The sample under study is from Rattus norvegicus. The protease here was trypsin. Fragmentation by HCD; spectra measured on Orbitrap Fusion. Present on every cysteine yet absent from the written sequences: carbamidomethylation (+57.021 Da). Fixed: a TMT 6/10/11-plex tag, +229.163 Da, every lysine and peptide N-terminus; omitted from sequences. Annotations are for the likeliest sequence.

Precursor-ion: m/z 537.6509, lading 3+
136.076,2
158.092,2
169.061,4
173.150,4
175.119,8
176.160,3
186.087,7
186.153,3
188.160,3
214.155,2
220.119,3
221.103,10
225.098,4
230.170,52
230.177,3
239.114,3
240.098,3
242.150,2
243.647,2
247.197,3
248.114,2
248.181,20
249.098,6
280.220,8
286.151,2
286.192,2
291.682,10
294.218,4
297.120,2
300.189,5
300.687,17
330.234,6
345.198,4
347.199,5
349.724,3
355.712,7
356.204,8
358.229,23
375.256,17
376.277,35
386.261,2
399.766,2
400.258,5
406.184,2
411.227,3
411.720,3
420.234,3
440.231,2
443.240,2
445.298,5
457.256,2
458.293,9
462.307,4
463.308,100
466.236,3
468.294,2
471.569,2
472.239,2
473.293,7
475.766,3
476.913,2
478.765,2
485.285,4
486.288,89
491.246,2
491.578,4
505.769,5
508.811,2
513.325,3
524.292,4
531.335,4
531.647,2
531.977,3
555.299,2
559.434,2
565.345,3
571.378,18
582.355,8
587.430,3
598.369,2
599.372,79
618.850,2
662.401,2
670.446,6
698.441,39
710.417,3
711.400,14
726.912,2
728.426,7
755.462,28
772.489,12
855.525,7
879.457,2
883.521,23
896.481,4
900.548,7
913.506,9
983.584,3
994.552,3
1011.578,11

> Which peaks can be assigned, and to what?
376.28 is y1 +K; 463.31 is y2 +S; 300.69 is y3++ +H; 728.43 is y4 +Q; 913.51 is y6 +GQ; 457.26 is y6++; 358.23 is b1 +Q; 486.29 is b2 +Q; 599.37 is b3 +L; 698.44 is b4 +V; 755.46 is b5 +G; 883.52 is b6 +Q; 1011.58 is b7 +Q; 445.30 is y2-H2O; 582.36 is y3-H2O; 291.68 is y3-H2O++; 710.42 is y4-H2O; 711.40 is y4-NH3; 355.71 is y4-H2O++; 356.20 is y4-NH3++; 420.23 is y5-NH3++; 896.48 is y6-NH3; 618.85 is y9-NH3++; 994.55 is b7-NH3; 330.23 is a1; 458.29 is a2; 571.38 is a3; 670.45 is a4; 855.53 is a6; 983.58 is a7; 531.65 is p-H2O+++; 531.98 is p-NH3+++; 158.09 is int(GQ-CO); 186.09 is int(GQ); 214.16 is int(QL-CO); 225.10 is int(HS); 242.15 is int(QL); 230.17 is whole tag

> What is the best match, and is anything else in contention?
QQLVGQQHSK 99%

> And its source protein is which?
Nucleolar protein 1 (Nop2, D4ACW1), residues 619 to 628.

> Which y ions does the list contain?
y1, y2, y3, y4 and y6.

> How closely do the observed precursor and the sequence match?
Error in ppm: +0.2 (calculated m/z 537.6508).

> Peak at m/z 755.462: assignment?
The ion observed at m/z 755.462 is b5. It represents the first 5 residues (QQLVG), charge 1+.